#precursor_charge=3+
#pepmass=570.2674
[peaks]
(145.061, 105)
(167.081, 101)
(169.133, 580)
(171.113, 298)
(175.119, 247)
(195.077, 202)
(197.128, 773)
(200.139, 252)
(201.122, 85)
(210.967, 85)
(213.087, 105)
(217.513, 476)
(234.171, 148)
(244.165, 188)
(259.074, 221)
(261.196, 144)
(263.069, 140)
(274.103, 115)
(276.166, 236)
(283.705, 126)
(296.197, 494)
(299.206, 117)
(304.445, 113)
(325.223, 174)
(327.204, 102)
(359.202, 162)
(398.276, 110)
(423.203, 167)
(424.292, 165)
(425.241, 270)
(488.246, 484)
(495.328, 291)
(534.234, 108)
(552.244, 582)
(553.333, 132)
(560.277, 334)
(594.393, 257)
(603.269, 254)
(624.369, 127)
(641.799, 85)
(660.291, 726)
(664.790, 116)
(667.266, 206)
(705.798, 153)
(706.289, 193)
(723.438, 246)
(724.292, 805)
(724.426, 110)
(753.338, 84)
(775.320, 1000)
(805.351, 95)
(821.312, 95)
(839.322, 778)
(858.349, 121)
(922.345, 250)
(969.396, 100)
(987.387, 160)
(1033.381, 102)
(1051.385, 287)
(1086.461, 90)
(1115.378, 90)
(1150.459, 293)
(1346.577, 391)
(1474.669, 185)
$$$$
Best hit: VAKPVVEM[Oxidation]DGDEM[Oxidation]TR [high, 99%]
Backbone bonds with an ion: 13 of 14 | From protein: Isocitrate dehydrogenase [NADP], mitochondrial (IDH2, P48735) | Species: Homo sapiens | Stretches of unproven order: P4-V5
Annotated peaks: 171.113: b2; 175.119: y1; 276.166: y2; 296.197: PVV internal; 299.206: b3; 325.223: KPV internal; 359.202: y3-64; 423.203: y3; 424.292: KPVV internal; 425.241: PVVE internal; 488.246: y4-64; 495.328: b5; 534.234: y4-18; 552.244: y4; 594.393: b6; 603.269: y5-64; 660.291: y6-64; 667.266: y5; 705.798: y12(2+); 706.289: y6-18; 723.438: b7; 724.292: y6; 775.320: y7-64; 805.351: y14(2+); 821.312: y7-18; 839.322: y7; 1150.459: y10-64

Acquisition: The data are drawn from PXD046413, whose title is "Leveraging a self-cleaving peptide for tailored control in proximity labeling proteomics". The sample was sourced from Homo sapiens. Conditions of this sample: material: cells; extract: streptavidin pull-down of biotinylated proteins. Proteins were digested with trypsin. The instrument was Q Exactive HF. Where isotope peaks gave a fragment's charge, it was converted to its singly charged m/z.